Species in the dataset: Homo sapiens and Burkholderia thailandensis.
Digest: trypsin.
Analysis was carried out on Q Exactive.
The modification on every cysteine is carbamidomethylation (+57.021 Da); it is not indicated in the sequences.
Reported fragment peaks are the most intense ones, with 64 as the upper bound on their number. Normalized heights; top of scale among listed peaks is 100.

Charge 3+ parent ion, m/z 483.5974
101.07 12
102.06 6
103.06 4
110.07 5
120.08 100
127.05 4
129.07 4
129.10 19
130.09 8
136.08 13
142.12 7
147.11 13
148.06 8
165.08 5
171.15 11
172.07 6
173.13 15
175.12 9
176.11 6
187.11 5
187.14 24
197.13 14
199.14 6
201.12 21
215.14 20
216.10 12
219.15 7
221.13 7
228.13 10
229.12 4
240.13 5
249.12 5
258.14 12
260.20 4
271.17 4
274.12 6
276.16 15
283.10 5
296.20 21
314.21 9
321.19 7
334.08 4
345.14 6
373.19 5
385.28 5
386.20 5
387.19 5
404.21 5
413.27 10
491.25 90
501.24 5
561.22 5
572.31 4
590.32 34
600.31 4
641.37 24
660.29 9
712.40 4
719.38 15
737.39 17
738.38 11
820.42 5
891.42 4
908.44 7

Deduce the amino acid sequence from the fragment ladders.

From precursor m/z 483.5974 and charge 3+, the neutral mass comes to 1447.770 Da.

The y series is read from the C-terminus and starts from water plus a proton (19.018):
y1 147.11: +128.09 = K
y2 276.16: +129.05 = E
y3 404.21: +128.05 = Q
y4 491.25: +87.04 = S
y5 590.32: +99.07 = V
y6 737.39: +147.07 = F
y8 908.44: +171.05 = maybe G + N; order not shown
Taking the last y ion from MH+ leaves 540.34 = an open gap

b ions: N-terminus first, starting mass one proton (1.007):
b2 215.14: +214.13 = maybe L/I + T; order not shown
b3 314.21: +99.07 = V
b4 413.27: +99.06 = V
b ion 712.40: +299.13 = an open gap

b 413.27 plus y 908.44 differs from the neutral mass plus two protons by 128.07 = Q

Combined: {214.13}VVQ{171.05}FVSQEK. These steps give only the mass of each gap.

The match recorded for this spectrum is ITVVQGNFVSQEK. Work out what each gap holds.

IT weighs 214.132, for the gap of 214.13.
GN weighs 171.064, for the gap of 171.05.
Whole peptide: calculated 1447.767 Da, measured 1447.770.

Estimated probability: 0.99
Assigned peaks:
| m/z | ion |
|---|---|
| 147.11 | y1+ |
| 276.16 | y2+ |
| 404.21 | y3+ |
| 491.25 | y4+ |
| 590.32 | y5+ |
| 737.39 | y6+ |
| 908.44 | y8+ |
| 215.14 | b2+ |
| 314.21 | b3+ |
| 413.27 | b4+ |
| 712.40 | b7+ |
| 129.10 | y1-H2O+ |
| 130.09 | y1-NH3+ |
| 258.14 | y2-H2O+ |
| 386.20 | y3-H2O+ |
| 387.19 | y3-NH3+ |
| 572.31 | y5-H2O+ |
| 719.38 | y6-H2O+ |
| 891.42 | y8-NH3+ |
| 197.13 | b2-H2O+ |
| 296.20 | b3-H2O+ |
| 187.14 | a2+ |
| 385.28 | a4+ |
| 171.15 | int(VV-CO) |
| 172.07 | int(GN) |
| 173.13 | int(TV-CO) |
| 187.11 | int(VS) |
| 199.14 | int(VV) |
| 201.12 | int(TV) |
| 216.10 | int(SQ) |
| 228.13 | int(VQ) |
| 345.14 | int(SQE) |
| 101.07 | immonium Q |
| 102.06 | immonium E |
| 120.08 | immonium F |